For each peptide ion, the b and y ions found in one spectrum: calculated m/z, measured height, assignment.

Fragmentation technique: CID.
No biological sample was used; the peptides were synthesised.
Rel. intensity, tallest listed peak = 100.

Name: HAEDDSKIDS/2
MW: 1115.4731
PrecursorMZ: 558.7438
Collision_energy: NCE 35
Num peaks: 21
209.103 21 b2+
221.077 5 y2+
275.148 1 y5++
284.604 2 b5++
334.161 4 y3+
338.146 5 b3+
390.175 2 y7++
392.167 4 b7++
448.709 39 b8++
453.173 14 b4+
462.256 7 y4+
490.214 2 y9++
506.223 100 b9++
568.200 34 b5+
655.232 19 b6+
664.315 9 y6+
779.342 9 y7+
783.327 49 b7+
896.411 4 b8+
908.384 28 y8+
979.421 15 y9+

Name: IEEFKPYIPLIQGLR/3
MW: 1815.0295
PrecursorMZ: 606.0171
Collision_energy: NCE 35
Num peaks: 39
175.119 1 y1+
237.145 1 y4++
243.134 5 b2+
288.203 1 y2+
293.687 3 y5++
324.174 2 b5++
345.224 14 y3+
350.229 1 y6++
372.177 2 b3+
398.756 100 y7++
454.232 1 b7++
455.298 3 y8++
473.283 19 y4+
510.774 15 b8++
519.245 8 b4+
559.300 14 b9++
585.356 3 y10++
586.367 27 y5+
615.842 10 b10++
647.340 2 b5+
649.403 3 y11++
672.384 15 b11++
699.451 8 y6+
722.937 5 y12++
736.413 10 b12++
744.393 1 b6+
764.924 2 b13++
787.459 28 y13++
796.504 40 y7+
821.466 4 b14++
851.980 4 y14++
907.456 6 b7+
909.588 1 y8+
1020.540 51 b8+
1117.593 1 b9+
1169.704 1 y10+
1230.677 3 b10+
1343.761 1 b11+
1528.841 1 b13+

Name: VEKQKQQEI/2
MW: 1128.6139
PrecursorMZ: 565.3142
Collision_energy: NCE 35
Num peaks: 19
229.118 16 b2+
243.140 13 b4++
261.145 6 y2+
307.187 1 b5++
357.213 2 b3+
371.216 9 b6++
387.211 2 y6++
389.203 7 y3+
435.246 13 b7++
451.259 100 y7++
485.272 40 b4+
499.767 94 b8++
515.780 39 y8++
613.367 7 b5+
645.357 29 y5+
741.425 18 b6+
773.415 30 y6+
869.484 18 b7+
901.510 27 y7+

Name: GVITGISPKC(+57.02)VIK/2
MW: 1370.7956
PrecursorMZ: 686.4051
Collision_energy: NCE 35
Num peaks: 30
260.197 5 y2+
270.181 5 b3+
359.265 4 y3+
371.229 10 b4+
416.241 5 y7++
427.261 1 b9++
428.250 14 b5+
472.784 2 y8++
501.294 19 y9++
507.276 1 b10++
519.296 9 y4+
541.334 11 b6+
551.818 71 y10++
556.810 5 b11++
608.360 61 y11++
613.352 4 b12++
628.366 10 b7+
647.391 4 y5+
657.894 8 y12++
725.419 1 b8+
744.444 52 y6+
831.476 100 y7+
853.514 3 b9+
944.560 26 y8+
1001.581 56 y9+
1013.545 4 b10+
1102.629 41 y10+
1112.613 23 b11+
1215.713 5 y11+
1225.697 30 b12+

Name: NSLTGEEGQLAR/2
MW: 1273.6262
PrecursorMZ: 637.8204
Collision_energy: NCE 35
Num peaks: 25
202.082 5 b2+
246.156 11 y2+
315.166 28 b3+
337.185 1 y6++
359.240 16 y3+
416.214 27 b4+
430.217 1 y8++
473.235 2 b5+
480.741 5 y9++
487.299 7 y4+
537.283 38 y10++
544.320 38 y5+
580.799 8 y11++
602.278 9 b6+
673.363 34 y6+
731.321 11 b7+
788.342 3 b8+
802.405 16 y7+
859.427 91 y8+
916.401 9 b9+
960.474 100 y9+
1029.485 9 b10+
1073.559 15 y10+
1100.522 10 b11+
1160.591 1 y11+

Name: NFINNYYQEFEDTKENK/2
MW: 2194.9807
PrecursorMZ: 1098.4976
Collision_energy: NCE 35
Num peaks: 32
375.203 16 b3+
390.198 10 y3+
489.246 5 b4+
518.293 11 y4+
570.264 2 y9++
603.289 10 b5+
619.341 73 y5+
634.294 2 y10++
715.825 8 y11++
734.368 38 y6+
766.352 20 b6+
797.357 5 y12++
863.411 40 y7+
929.415 10 b7+
968.423 90 b15++
1010.479 69 y8+
1041.476 33 y16++
1057.474 14 b8+
1139.521 49 y9+
1186.516 18 b9+
1267.580 44 y10+
1333.585 11 b10+
1430.643 100 y11+
1462.627 11 b11+
1577.654 31 b12+
1593.707 39 y12+
1678.702 8 b13+
1707.750 29 y13+
1806.797 6 b14+
1821.793 46 y14+
1934.877 5 y15+
1935.840 18 b15+